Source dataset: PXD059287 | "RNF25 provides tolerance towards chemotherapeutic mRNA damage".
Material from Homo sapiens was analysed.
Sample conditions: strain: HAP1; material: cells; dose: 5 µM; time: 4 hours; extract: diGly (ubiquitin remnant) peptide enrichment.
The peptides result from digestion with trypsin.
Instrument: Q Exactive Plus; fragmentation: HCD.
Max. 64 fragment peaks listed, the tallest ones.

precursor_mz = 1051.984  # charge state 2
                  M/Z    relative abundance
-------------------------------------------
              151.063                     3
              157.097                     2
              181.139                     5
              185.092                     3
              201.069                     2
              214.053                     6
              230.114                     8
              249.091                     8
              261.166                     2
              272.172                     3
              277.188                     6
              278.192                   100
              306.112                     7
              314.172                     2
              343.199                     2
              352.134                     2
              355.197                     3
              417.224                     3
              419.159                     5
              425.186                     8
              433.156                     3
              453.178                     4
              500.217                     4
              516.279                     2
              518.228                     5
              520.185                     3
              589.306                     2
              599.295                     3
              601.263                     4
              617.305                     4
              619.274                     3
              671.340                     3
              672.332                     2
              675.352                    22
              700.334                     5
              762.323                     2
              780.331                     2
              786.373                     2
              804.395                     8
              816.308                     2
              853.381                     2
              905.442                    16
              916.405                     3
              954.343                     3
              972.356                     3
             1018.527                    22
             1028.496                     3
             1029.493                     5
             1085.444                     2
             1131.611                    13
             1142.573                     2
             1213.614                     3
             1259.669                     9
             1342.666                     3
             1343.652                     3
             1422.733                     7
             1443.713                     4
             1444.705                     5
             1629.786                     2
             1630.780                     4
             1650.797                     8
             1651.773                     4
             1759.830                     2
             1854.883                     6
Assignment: TM[+15.9949]GFC[+125.0477]YQILTEPNADPR[+6.0201]
Assignment confidence: 90%
Protein match: Importin-7 (IPO7, O95373) | Neutral mass: 2101.953 Da
What each peak is: y1+ 181.139, y2+ 278.192, y6+ 675.352, y7+ 804.395, y8+ 905.442, y9+ 1018.527, y10+ 1131.611, y11+ 1259.669, y12+ 1422.733, y13+ 1650.797, y15+ 1854.883, b2+ 249.091, b3+ 306.112, b4+ 453.178, b7+ 972.356, b8+ 1085.444, y2-NH3+ 261.166, b2-CH4SO+ 185.092, b7-H2O+ 954.343, a4+ 425.186, int(M[+15.9949]GF) 352.134, int(GFC[+125.0477]) 433.156, int(C[+125.0477]YQ) 520.185